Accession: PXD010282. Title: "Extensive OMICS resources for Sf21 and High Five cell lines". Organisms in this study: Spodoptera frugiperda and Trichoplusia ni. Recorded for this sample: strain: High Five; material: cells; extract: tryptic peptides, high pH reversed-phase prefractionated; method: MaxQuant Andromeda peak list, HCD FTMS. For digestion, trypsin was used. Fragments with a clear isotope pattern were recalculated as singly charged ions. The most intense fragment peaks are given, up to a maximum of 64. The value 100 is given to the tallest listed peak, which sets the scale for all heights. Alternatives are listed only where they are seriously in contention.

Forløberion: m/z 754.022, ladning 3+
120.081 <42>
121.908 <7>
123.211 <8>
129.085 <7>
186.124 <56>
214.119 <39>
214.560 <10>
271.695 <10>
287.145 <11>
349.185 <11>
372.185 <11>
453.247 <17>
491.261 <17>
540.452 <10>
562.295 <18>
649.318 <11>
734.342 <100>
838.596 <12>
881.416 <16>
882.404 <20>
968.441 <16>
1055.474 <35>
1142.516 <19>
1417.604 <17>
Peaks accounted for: 120.08 immonium F; 186.12 a2; 214.12 b2; 349.19 y3; 372.19 b4; 453.25 b5-H2O; 491.26 y5; 562.30 y6; 734.34 y8; 881.42 y9; 968.44 y10; 1055.47 y11; 1142.52 y12; 1417.60 y15
Rank 1: NVASVMGALSSTSSSFGN[+0.9840]AAASSR - highly likely, 90%
Calculated monoisotopic mass: 2259.0437 Da
Intensity explained: 80%
Bonds covered: 11 of 23
Protein's organism: Trichoplusia ni
Neutral mass: 2259.044 Da
Residues whose order the peaks leave open: N1-V2, A3-S4, V5-L9, S10-T12, G17-N18, S22-R24